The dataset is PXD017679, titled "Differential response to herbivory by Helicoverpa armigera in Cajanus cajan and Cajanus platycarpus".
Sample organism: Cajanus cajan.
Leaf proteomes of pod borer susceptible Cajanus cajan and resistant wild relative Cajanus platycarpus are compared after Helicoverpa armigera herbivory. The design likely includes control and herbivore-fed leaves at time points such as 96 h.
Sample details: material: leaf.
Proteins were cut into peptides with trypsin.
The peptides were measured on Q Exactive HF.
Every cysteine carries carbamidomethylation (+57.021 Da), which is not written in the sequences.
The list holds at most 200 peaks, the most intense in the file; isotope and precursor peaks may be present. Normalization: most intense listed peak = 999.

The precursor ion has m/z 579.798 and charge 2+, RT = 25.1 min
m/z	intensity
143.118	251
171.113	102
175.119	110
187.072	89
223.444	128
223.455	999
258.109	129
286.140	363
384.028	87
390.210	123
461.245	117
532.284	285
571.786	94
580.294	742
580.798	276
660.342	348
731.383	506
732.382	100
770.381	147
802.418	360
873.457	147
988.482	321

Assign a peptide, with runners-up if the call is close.
AVDAAAQASQAR
Assignment confidence: 99%

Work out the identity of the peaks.
143.118 [a2]; 171.113 [b2]; 175.119 [y1]; 187.072 [internal-DA]; 258.109 [internal-DAA]; 286.140 [b3]; 461.245 [y4]; 532.284 [y5]; 660.342 [y6]; 731.383 [y7]; 732.382 [y7 isotope]; 802.418 [y8]; 873.457 [y9]; 988.482 [y10]

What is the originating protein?
Membrane protein At1g06890 family (KK1_008668, A0A151TR14), residues 305 to 316.

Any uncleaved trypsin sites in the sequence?
No missed sites.

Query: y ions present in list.
y1, y4, y5, y6, y7, y8, y9 and y10.

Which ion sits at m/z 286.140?
m/z 286.140 is b3: the first 3 residues (AVD), charge 1+.